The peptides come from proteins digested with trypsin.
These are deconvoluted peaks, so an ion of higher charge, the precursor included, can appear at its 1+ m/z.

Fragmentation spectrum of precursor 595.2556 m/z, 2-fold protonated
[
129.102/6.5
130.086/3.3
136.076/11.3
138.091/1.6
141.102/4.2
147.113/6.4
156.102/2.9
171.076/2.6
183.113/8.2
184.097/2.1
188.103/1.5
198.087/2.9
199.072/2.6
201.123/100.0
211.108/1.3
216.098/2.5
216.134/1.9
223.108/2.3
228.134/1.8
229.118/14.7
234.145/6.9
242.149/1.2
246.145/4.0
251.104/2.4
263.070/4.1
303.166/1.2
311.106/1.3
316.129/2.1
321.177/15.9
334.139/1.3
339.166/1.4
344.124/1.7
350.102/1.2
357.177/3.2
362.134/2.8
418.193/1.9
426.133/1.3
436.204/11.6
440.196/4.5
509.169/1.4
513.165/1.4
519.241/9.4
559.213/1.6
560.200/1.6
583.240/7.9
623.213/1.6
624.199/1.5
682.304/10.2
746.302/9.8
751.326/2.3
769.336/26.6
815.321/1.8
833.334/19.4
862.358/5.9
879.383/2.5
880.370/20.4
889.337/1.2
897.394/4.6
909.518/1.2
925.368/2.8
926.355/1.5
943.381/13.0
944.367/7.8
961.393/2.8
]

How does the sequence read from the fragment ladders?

The uncharged mass of the precursor at m/z 595.2556 (2+) is 1188.497 Da.

y ladder as read from the C-terminus, with water plus a proton (19.018) as the base:
y1 147.113: +128.095 = K
y2 234.145: +87.032 = S
y3 321.177: +87.032 = S
y4 436.204: +115.027 = D
y5 583.240: +147.036 = M(+15.99)
y6 746.302: +163.062 = Y
y7 833.334: +87.032 = S
y8 961.393: +128.059 = Q
Mass difference, last y ion to MH+: 228.11 = a gap (could be D + L/I, or E + V, or M + P, in either order)

Reading the b ions from the N-terminus, with a proton (1.007) as the start:
b2 229.118: +228.111 = a gap (could be D + L/I, or E + V, or M + P, in either order)
b3 357.177: +128.059 = Q

That gives <gap 228.111>QSYM(ox)DSSK; these steps do not settle the rest.

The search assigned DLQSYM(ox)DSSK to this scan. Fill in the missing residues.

The gap of 228.111 is DL, calculated 228.111.
Calculated mass 1188.497 Da; observed 1188.497 Da.

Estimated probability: 0.99
Annotated peaks:
147.113 y1
234.145 y2
321.177 y3
436.204 y4
583.240 y5
746.302 y6
833.334 y7
961.393 y8
229.118 b2
357.177 b3
129.102 y1-H2O
130.086 y1-NH3
216.134 y2-H2O
303.166 y3-H2O
418.193 y4-H2O
519.241 y5-CH4SO
682.304 y6-CH4SO
769.336 y7-CH4SO
815.321 y7-H2O
897.394 y8-CH4SO
943.381 y8-H2O
944.367 y8-NH3
211.108 b2-H2O
339.166 b3-H2O
201.123 a2
188.103 int(QS-CO)
198.087 int(QS-H2O)
216.098 int(QS)
223.108 int(SY-CO)
242.149 int(LQ)
251.104 int(SY)
263.070 int(M(ox)D)
311.106 int(YM(ox))
350.102 int(M(ox)DS)
426.133 int(YM(ox)D)
513.165 int(SYM(ox)D)
136.076 Imm-Y